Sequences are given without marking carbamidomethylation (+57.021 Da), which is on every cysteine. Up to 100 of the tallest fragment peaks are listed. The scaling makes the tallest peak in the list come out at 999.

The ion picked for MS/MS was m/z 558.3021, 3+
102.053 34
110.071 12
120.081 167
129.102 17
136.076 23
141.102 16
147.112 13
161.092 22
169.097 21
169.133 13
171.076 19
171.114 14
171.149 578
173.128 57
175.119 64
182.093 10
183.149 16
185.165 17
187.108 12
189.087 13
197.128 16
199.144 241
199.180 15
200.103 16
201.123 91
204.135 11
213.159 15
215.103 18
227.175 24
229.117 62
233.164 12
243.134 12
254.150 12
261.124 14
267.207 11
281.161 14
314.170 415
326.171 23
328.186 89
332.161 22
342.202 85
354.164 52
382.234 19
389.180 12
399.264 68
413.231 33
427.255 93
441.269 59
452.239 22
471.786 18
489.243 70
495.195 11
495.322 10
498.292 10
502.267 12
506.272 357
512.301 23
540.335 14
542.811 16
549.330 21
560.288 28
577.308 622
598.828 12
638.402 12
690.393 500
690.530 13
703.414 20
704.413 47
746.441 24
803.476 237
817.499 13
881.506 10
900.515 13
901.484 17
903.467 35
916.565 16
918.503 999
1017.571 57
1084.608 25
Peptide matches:
1. TSASLEPSYVLHALGK (low)
Observed mass: 1671.884 Da
Matched peaks: 110.071 = Imm-H, 129.102 = y_1-H2O, 136.076 = Imm-Y, 147.112 = y_1, 161.092 = a_2, 171.076 = b_2-H2O, 187.108 = y_2-NH3, 189.087 = b_2, 204.135 = y_2, 542.811 = y_10++, 598.828 = y_11-NH3++, 638.402 = y_6, 900.515 = y_8, 1084.608 = y_10

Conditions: The digest was prepared with trypsin. Fragmentation by HCD.